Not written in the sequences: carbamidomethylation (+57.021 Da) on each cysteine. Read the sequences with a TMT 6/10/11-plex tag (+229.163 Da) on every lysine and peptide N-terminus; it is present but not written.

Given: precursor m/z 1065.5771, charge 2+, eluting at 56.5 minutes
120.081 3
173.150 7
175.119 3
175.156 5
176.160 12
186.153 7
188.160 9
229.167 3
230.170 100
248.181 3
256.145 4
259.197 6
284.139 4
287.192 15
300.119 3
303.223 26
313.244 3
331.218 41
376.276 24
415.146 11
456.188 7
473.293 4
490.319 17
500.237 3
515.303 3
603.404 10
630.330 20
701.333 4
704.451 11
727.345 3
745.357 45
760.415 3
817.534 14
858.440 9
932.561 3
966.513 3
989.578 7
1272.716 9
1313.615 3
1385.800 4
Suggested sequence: TPSDDLPWGDLTLNK
How sure: almost certain, 99%
Mods: only the fixed ones
Error: -0.6 ppm
Intensity explained: 81%
Cleavages seen: 12 of 14
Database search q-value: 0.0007
Species: Mus musculus
Precursor neutral mass: 2129.140 Da
Identified fragments:
120.081 3 none
173.150 7 none
175.119 3 none
175.156 5 none
176.160 12 none
186.153 7 none
188.160 9 none
229.167 3 none
230.170 100 cleaved tag
248.181 3 none
256.145 4 int(PW-28)
259.197 6 none
284.139 4 int(PW)
287.192 15 none
300.119 3 int(PSD)
303.223 26 a1
313.244 3 none
331.218 41 b1
376.276 24 y1
415.146 11 int(PSDD)
456.188 7 int(PWGD)
473.293 4 y2-17
490.319 17 y2
500.237 3 none
515.303 3 b3
603.404 10 y3
630.330 20 b4
701.333 4 none
704.451 11 y4
727.345 3 b5-18
745.357 45 b5
760.415 3 none
817.534 14 y5
858.440 9 b6
932.561 3 y6
966.513 3 none
989.578 7 y7
1272.716 9 y9
1313.615 3 b10
1385.800 4 y10

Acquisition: Sample from Mus musculus. Sample details: strain: C57BL/6 background; material: tibialis anterior muscle; health: mixed: healthy and Duchenne muscular dystrophy models; time: 80 weeks of age; multiplexed genotypes: wild type, mdx, mdx52 (3 mice each); fraction: IEF fraction 08. The protease used was trypsin. Peptides were fragmented with HCD and the spectra were recorded on Q Exactive.